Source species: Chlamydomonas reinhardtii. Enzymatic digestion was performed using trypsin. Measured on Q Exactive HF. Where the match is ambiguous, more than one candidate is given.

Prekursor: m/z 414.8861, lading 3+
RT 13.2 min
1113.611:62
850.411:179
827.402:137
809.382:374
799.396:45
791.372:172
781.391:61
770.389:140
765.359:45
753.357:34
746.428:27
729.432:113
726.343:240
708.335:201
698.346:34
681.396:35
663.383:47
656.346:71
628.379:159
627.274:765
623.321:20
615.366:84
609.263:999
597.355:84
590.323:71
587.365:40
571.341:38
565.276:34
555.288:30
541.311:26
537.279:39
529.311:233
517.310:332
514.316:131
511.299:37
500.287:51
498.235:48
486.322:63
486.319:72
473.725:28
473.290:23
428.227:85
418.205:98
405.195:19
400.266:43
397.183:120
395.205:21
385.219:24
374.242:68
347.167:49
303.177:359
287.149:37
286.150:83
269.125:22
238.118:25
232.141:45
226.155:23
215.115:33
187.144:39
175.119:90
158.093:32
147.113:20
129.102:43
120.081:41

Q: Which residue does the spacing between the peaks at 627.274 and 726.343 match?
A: The gap amounts to 99.069; the matching residue is valine (V) at residue mass 99.068.

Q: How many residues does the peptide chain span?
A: Residues: 11.

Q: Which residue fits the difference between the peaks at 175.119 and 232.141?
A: Peak-to-peak difference 57.022; matches glycine (G), residue mass 57.021.

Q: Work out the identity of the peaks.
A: 158.093 [y1-NH3]; 175.119 [y1]; 215.115 [y2-NH3]; 232.141 [y2]; 286.150 [y3-NH3]; 303.177 [y3]; 397.183 [b3-H2O]; 405.195 [b7-H2O++]; 498.235 [internal ERPD]; 500.287 [y5-NH3]; 517.310 [y5]; 609.263 [b5-H2O]; 627.274 [b5]; 698.346 [a6]; 708.335 [b6-H2O]; 726.343 [b6]; 809.382 [b7-H2O]; 1113.611 [y10]

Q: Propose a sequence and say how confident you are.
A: EERPDVTLAGR, almost certain, 99%

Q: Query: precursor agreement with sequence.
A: Compared with the calculated m/z (414.8861), the error amounts to 0.0 ppm.

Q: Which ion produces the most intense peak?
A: Ion b5-H2O is the peak at m/z 609.263: the first 5 residues (EERPD), charge 1+ after loss of water.

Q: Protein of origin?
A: Large ribosomal subunit protein uL4c (CHLRE_11g479500v5, Q84U22), residues 187 to 197.

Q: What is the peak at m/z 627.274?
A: The annotation at m/z 627.274 is b5, which stands for the first 5 residues (EERPD), charge 1+.